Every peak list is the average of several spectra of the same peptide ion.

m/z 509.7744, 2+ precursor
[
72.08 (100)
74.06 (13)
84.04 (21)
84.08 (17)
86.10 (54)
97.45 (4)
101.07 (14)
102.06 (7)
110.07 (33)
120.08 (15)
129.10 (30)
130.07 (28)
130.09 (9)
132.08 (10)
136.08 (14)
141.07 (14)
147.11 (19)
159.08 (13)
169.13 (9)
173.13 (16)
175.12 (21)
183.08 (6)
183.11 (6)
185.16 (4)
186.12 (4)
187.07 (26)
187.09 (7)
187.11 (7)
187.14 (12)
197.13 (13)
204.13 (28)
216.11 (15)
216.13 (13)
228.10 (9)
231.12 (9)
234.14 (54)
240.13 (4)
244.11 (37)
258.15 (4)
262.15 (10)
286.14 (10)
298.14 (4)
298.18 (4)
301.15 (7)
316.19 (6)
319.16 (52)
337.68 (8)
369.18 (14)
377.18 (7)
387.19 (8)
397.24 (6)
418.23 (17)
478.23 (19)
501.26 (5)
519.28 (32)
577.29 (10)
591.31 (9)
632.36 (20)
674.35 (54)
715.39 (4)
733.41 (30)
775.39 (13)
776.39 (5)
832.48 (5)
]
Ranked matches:
1) ADVTITVN[+0.9840]GK: 99%
Modifications: deamidation on N8
Molecular formula: C43H75N11O17
Calculated mass: 1017.5342 Da
Backbone bonds with an ion: 8 of 9
Fragment ions: 72.08 -> immonium V; 86.10 -> immonium L/I; 319.16 -> y3; 519.28 -> y5; 733.41 -> y7; 129.10 -> y1-H2O; 204.13 -> y2; 187.07 -> b2; 632.36 -> y6; 147.11 -> y1; 418.23 -> y4; 84.08 -> immonium K-NH3; 369.18 -> b4-H2O; 159.08 -> a2; 74.06 -> immonium T; 286.14 -> b3; 130.09 -> y1-NH3; 387.19 -> b4; 301.15 -> y3-H2O; 187.11 -> y2-NH3; 316.19 -> int(TIT); 832.48 -> y8; 501.26 -> prec-NH3^2; 715.39 -> y7-H2O; 298.18 -> int(TIT-H2O); 186.12 -> y2-H2O; 258.15 -> a3

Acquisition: The sample is from Escherichia coli. For these spectra the fragmentation method was HCD.